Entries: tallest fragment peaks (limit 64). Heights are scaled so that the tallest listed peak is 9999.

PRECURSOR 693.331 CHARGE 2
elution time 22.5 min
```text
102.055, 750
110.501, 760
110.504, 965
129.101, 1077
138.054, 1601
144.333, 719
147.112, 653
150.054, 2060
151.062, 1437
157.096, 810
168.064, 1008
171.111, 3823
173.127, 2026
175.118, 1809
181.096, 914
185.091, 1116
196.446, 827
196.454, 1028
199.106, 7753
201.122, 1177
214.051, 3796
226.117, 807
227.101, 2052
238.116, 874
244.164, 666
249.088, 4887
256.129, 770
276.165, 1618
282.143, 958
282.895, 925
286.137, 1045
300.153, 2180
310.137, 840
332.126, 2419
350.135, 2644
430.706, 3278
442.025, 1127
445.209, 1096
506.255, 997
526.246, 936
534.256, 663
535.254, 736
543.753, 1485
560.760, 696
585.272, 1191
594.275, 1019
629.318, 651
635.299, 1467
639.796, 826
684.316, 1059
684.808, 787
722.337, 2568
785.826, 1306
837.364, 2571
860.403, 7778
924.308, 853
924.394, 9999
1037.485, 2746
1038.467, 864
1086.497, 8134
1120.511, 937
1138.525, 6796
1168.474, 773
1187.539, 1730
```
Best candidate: TPTPEPQETETR
Chance of being right: 0.99
Modified residues: none
Elemental formula: C57H92N16O24
Monoisotopic mass: 1384.6470 Da
Share of listed intensity explained: 42%
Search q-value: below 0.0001
Organism: Sparus aurata
Peak labels: 175.118 y1; 276.165 y2; 506.255 y4; 635.299 y5; 860.403 y7; 430.706 y7++; 1086.497 y9; 543.753 y9++; 1187.539 y10; 594.275 y10++; 199.106 b2; 300.153 b3; 526.246 b5; 585.272 y10-H2O++; 181.096 b2-H2O; 282.143 b3-H2O; 171.111 a2; 684.316 precursor-H2O++; 684.808 precursor-NH3++; 226.117 internal PQ; 227.101 internal PE; 102.055 Imm-E
Apparently also in the isolation window: TM(+15.99)TLSDSTNTGSR (2+, m/z 693.81): 249.088 b2; 350.135 b3; 534.256 y5; 722.337 y7; 837.364 y8; 924.394 y9; 1037.485 y10; 1138.525 y11

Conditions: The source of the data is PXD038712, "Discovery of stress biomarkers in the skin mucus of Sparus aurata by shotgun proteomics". This one is from Sparus aurata. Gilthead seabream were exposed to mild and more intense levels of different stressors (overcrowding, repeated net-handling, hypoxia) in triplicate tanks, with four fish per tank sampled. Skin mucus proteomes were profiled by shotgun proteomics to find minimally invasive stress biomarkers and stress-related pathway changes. Recorded for this sample: material: skin mucus; treatment: hypoxia. Digestion protease: trypsin. The spectra were recorded on Q Exactive.